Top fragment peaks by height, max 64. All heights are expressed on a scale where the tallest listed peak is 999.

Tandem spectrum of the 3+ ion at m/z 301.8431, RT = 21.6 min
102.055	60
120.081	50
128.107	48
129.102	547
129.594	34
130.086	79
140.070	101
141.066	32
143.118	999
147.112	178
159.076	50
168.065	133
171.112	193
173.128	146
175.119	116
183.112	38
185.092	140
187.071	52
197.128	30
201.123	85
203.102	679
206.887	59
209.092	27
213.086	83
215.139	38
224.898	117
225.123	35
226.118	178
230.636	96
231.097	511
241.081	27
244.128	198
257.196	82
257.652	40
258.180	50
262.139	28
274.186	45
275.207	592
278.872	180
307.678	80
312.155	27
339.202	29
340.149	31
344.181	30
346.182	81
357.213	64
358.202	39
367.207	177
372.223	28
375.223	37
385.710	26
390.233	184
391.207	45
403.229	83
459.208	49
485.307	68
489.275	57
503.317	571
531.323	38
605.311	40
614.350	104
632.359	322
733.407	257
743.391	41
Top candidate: AVTELDKK (99%)
Mods: none
Formula: C39H70N10O14
Monoisotopic mass: 902.5073 Da
Precursor mass error: +0.2 ppm
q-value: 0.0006
Order taken from the database: A1-V2
Fragment matches: {"E immonium": 102.055, "y1-H2O": 129.102, "y2-NH3^2+": 129.594, "y1-NH3": 130.086, "a2": 143.118, "y1": 147.112, "b2": 171.112, "internal-VT-CO": 173.128, "internal-VT-H2O": 183.112, "internal-VT": 201.123, "internal-TE-CO": 203.102, "internal-TE-H2O": 213.086, "internal-TE": 231.097, "internal-DK": 244.128, "y2-H2O": 257.196, "y2-NH3": 258.180, "y2": 275.207, "y5-H2O^2+": 307.678, "internal-TEL": 344.181, "internal-LDK": 357.213, "y6-H2O^2+": 358.202, "y6^2+": 367.207, "y3-H2O": 372.223, "y3": 390.233, "internal-TELD": 459.208, "y4-H2O": 485.307, "y4": 503.317, "y5-H2O": 614.350, "y5": 632.359, "y6": 733.407}

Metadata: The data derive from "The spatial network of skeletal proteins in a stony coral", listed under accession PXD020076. This sample is of Stylophora pistillata origin. Digestion enzyme: trypsin. Spectra were acquired on Q Exactive HF.